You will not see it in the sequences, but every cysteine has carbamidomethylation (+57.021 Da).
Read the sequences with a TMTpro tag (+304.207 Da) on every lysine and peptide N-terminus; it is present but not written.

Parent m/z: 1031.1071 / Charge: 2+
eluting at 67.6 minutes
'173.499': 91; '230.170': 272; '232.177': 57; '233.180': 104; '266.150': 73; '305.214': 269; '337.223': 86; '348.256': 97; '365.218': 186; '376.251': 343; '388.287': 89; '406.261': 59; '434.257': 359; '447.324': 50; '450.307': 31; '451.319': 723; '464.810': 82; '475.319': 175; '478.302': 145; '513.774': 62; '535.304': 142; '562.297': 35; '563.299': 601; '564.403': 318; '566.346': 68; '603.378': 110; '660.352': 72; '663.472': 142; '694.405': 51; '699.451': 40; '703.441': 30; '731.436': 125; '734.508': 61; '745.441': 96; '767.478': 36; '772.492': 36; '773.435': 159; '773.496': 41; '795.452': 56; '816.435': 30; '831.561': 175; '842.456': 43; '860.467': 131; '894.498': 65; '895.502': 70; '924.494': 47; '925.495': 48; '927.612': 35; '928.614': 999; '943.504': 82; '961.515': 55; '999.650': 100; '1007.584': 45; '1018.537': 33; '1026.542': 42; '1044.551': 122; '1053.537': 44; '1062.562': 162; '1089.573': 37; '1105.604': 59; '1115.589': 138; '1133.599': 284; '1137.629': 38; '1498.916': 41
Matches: {"EEPLSTTAPPAVIK": "99%"}
Modified residues: only the fixed ones | Mass error: -0.9 ppm | Bonds covered: 13 of 13 | Protein's organism: Rattus norvegicus | Observed mass: 2060.200 Da | Residues whose order the peaks leave open: none
Matched peaks:
928.614  y6
451.319  y1
563.299  b2
434.257  b1
564.403  y2
1133.599  b8
305.214  tag ion
365.218  int. PPAV
831.561  y5
1062.562  b7
773.435  b4
478.302  int. PPAVI
535.304  a2
663.472  y3
1115.589  b8-H2O
860.467  b5
1044.551  b7-H2O
999.650  y7
745.441  a4
943.504  b6-H2O
266.150  int. APP
660.352  b3
734.508  y4
1105.604  a8
406.261  a1
961.515  b6
842.456  b5-H2O
1498.916  y12

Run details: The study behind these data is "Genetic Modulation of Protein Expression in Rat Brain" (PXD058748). The sample comes from Rattus norvegicus. The sample: material: whole brain. The protease used was trypsin. Run on Orbitrap Fusion, fragmented with HCD.